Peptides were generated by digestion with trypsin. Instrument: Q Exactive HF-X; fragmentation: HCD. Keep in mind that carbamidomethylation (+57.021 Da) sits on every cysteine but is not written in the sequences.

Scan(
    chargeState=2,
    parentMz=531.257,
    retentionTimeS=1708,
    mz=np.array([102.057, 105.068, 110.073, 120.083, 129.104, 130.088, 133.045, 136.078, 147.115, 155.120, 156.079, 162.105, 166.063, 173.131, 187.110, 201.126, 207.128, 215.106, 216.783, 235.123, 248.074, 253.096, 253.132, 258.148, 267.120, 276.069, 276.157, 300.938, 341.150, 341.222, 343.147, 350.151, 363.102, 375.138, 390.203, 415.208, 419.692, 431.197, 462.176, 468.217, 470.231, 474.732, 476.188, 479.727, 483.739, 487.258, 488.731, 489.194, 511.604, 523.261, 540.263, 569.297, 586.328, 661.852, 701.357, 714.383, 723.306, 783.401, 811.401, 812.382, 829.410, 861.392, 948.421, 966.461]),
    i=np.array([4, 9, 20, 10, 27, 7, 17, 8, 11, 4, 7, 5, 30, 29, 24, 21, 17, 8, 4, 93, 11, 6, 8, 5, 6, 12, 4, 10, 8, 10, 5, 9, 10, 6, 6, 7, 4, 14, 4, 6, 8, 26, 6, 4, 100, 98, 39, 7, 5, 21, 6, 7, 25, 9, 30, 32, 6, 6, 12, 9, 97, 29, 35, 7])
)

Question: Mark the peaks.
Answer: y1 +K = 147.12, y2 +E = 276.16, y3 +N = 390.20, y4 +P = 487.26, y5 +V = 586.33, y6 +D = 701.36, y7 +C = 861.39, y7²⁺ = 431.20, y8 +S = 948.42, b2 +LS = 201.13, b4 +CD = 476.19, y1-H2O = 129.10, y1-NH3 = 130.09, y2-H2O = 258.15, y4-NH3 = 470.23, y5-NH3 = 569.30, b3-H2O = 343.15, a2 = 173.13, int(PNE) = 341.15, int(SCD) = 363.10, int(CDV) = 375.14, E immonium = 102.06, C(cam) immonium = 133.05

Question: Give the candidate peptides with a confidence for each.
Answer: LSCDVPNEK [confident]

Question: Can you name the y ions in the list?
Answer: y1, y2, y3, y4, y5, y6, y7 and y8.

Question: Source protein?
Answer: Alpha-ketoacid dehydrogenase subunit beta (CKN69_08865, A0A2R7ZVS2, Carnobacterium divergens), residues 179 to 187.